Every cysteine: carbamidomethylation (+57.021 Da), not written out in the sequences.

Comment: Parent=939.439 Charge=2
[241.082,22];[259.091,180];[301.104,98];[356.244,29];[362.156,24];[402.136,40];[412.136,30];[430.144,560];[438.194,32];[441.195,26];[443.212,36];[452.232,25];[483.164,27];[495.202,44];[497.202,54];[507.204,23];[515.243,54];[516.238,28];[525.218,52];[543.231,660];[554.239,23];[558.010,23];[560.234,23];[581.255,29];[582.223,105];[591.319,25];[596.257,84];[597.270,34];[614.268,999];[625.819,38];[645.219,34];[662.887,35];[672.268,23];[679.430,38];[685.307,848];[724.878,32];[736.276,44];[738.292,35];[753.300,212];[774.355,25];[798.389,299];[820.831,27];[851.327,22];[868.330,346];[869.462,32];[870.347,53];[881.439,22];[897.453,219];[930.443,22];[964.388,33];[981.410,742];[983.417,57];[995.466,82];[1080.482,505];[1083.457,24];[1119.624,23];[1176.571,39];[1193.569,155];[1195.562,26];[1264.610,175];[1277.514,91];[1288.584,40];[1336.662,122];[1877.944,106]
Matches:
1) LTERFSYLQDYVDND: 0.60
Neutral mass: 1876.863 Da
Assignments:
y7 868.330
y8 981.410
b7 897.453
y8-17 964.388
precursor-18^2 930.443

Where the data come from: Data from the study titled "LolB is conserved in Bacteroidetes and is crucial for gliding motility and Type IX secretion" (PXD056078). Source organism: Flavobacterium johnsoniae. The digesting enzyme was trypsin. Which instrument? timsTOF Pro.